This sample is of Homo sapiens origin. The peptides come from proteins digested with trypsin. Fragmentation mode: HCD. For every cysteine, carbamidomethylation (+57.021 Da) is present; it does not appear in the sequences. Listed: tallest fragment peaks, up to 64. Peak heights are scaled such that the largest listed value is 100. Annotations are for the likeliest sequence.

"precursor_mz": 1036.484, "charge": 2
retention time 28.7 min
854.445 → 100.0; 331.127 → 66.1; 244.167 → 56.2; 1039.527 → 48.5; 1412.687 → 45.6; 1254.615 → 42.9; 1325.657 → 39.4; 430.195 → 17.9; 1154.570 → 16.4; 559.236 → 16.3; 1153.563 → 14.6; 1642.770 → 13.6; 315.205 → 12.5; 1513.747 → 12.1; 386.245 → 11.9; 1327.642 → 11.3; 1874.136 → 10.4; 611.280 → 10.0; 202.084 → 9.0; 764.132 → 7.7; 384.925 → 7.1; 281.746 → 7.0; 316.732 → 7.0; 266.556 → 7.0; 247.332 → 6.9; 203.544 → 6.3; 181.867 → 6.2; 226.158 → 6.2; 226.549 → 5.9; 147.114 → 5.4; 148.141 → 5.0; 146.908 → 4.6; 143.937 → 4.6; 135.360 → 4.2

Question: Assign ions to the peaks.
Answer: y1 147.114; y2 244.167; y3 315.205; y4 386.245; y8 854.445; y10 1039.527; y11 1153.563; y12 1254.615; y13 1325.657; y14 1412.687; y15 1513.747; y16 1642.770; b2 202.084; b3 331.127; b4 430.195; b5 559.236; y2-H2O 226.158; PDQQAA internal 611.280; y11 iso1 1154.570

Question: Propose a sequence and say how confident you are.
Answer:
#1 SNEVETSATNGQPDQQAAPK, probability 0.99

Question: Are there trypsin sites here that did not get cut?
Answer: No.

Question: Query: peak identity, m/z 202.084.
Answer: The ion b2 accounts for m/z 202.084: the first 2 residues (SN), charge 1+.

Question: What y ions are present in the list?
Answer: y1, y2, y3, y4, y8, y10, y11, y12, y13, y14, y15 and y16.

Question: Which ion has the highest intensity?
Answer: The m/z 854.445 peak is y8, meaning the last 8 residues (PDQQAAPK), charge 1+.